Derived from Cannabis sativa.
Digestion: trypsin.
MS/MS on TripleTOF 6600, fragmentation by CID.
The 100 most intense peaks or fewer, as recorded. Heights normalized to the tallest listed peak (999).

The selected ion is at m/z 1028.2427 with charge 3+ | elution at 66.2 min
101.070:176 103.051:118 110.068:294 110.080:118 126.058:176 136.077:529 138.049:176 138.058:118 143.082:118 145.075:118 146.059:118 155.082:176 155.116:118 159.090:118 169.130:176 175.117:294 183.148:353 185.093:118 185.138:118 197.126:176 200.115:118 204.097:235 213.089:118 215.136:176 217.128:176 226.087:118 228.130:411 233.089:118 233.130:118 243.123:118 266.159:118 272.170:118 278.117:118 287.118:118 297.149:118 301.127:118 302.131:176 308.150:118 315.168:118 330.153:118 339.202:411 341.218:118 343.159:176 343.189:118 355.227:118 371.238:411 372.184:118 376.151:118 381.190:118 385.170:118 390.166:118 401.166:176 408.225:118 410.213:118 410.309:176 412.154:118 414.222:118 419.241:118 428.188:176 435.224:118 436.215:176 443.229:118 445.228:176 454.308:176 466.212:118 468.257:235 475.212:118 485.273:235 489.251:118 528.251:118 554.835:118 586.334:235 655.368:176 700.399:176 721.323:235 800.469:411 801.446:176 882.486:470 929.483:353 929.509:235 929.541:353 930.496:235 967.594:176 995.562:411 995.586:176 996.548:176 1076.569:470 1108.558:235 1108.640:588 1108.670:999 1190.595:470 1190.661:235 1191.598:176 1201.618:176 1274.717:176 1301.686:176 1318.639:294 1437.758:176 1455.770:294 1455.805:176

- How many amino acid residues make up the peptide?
  A total of 26 residues.

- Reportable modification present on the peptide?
  No.

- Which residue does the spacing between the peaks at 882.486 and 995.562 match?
  The residue mass of leucine or isoleucine (L/I) is 113.084, which matches the gap of 113.076.

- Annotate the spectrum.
  - 101.070: imm(Q)
- 110.068: imm(H)
- 136.077: imm(Y)
- 175.117: y1
- 228.130: b2
- 339.202: internal PLQ
- 341.218: b3
- 371.238: y3
- 445.228: internal ETLT
- 454.308: b4
- 468.257: y4-NH3
- 485.273: y4
- 554.835: b9(2+)
- 586.334: y5
- 800.469: y7
- 882.486: b7
- 929.509: y8
- 995.562: b8
- 1076.569: y9
- 1108.640: b9
- 1190.595: y10
- 1191.598: y10 iso1
- 1274.717: b11-H2O
- 1437.758: b12-H2O
- 1455.805: b12

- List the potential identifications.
  1) VQLLQYHILPSYVPLQNFETLTNPVR (99%)

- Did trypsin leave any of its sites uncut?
  No.